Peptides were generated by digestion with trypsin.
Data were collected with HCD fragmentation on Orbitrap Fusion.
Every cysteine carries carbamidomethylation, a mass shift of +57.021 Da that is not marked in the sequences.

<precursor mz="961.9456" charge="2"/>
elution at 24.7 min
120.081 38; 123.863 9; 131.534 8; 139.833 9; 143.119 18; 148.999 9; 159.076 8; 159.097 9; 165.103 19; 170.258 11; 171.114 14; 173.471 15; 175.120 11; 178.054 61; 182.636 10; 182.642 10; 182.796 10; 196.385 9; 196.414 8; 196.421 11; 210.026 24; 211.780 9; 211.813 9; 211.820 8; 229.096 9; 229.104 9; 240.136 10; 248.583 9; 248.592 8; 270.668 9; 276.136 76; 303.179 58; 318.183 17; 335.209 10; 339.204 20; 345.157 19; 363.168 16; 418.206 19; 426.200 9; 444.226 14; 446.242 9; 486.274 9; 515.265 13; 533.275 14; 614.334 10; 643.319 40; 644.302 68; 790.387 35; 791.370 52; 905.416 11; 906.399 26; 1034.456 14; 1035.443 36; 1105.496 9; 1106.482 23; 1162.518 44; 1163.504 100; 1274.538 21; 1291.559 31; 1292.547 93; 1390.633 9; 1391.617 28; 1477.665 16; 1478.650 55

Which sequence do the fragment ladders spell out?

The precursor at m/z 961.9456 with charge 2+ has a neutral mass of 1921.877 Da.

The y series goes from the C-terminus, and its starting value is water plus a proton (19.018):
y1 175.120: +156.102 = R
y? 303.179: +128.059 = possibly Q, or A + G
y? 643.319: +340.140 = residues left unassigned
y? 790.387: +147.068 = F
y? 905.416: +115.029 = D
y? 1034.456: +129.040 = E
y? 1105.496: +71.040 = A
y? 1162.518: +57.022 = G
y? 1291.559: +129.041 = E
y? 1390.633: +99.074 = V
y? 1477.665: +87.032 = S
The whole peptide (MH+) lies 445.22 above the last y ion, matching residues left unassigned

Here is the b series, read from the N-terminus and starting from a proton (1.007):
b2 171.114: +170.107 = possibly A + V, or G + L/I
b3 318.183: +147.069 = F
b4 446.242: +128.059 = Q
b5 533.275: +87.033 = S

The steps fix <170.107>FQSVEGAEDF<340.140><128.059>R, where a mass stands for residues that they leave open.

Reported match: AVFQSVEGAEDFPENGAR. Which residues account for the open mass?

- AV: calculated 170.106, observed 170.107
- PEN: calculated 340.138, observed 340.140
- GA: calculated 128.059, observed 128.059
Whole peptide: calculated 1921.881 Da, measured 1921.877.

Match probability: 99%
Peak labels:
175.120 y1 +R
303.179 y3 +GA
643.319 y6 +PEN
790.387 y7 +F
905.416 y8 +D
1034.456 y9 +E
1105.496 y10 +A
1162.518 y11 +G
1291.559 y12 +E
1390.633 y13 +V
1477.665 y14 +S
171.114 b2 +AV
318.183 b3 +F
446.242 b4 +Q
533.275 b5 +S
1274.538 y12-NH3
515.265 b5-H2O
614.334 b6-H2O
143.119 a2
345.157 internal FQS-H2O
363.168 internal FQS
120.081 imm. F